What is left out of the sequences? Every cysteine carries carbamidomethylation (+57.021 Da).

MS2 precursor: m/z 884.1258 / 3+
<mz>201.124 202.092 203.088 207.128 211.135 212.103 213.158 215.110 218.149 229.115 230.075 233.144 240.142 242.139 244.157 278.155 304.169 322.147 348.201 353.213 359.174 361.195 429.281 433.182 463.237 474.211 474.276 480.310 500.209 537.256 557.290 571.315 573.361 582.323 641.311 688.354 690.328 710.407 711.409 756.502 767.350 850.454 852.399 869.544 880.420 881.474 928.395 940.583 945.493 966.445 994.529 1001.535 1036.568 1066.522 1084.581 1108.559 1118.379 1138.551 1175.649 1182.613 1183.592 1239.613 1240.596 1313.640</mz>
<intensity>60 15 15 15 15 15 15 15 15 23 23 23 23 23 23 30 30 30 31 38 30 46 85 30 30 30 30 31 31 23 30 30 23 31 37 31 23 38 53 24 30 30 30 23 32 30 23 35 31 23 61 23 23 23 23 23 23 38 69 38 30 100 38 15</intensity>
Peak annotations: 361.195 y2 +WR, 474.276 y3 +L, 573.361 y4 +V, 710.407 y5 +H, 1182.613 y10, 1239.613 y11 +G, 229.115 b2 +DL, 994.529 b9, 1108.559 b10 +N, 201.124 a2, 230.075 internal GGD, 348.201 internal PLH
Peptide call: DLFSPLHALNFGVGGDATQHVLWR
Conf.: 90%
PTMs: none | Molecular formula: C122H180N34O33 | Theoretical neutral mass: 2649.3452 Da | Precursor error: +3.9 ppm | Order not fixed by the main ion series: D1-L2, F3-L9, F11-V13, G15-Q19, W23-R24

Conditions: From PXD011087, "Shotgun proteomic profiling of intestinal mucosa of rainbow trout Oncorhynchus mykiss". The sample material stems from Oncorhynchus mykiss. Recorded for this sample: material: posterior intestinal mucosa; treatment: Yersinia ruckeri biotype 1 (CSF007-82) bath exposure; time: 3 days post exposure; extract: FASP tryptic digest. Peptides were produced with trypsin as the protease. Acquisition instrument: TripleTOF 5600.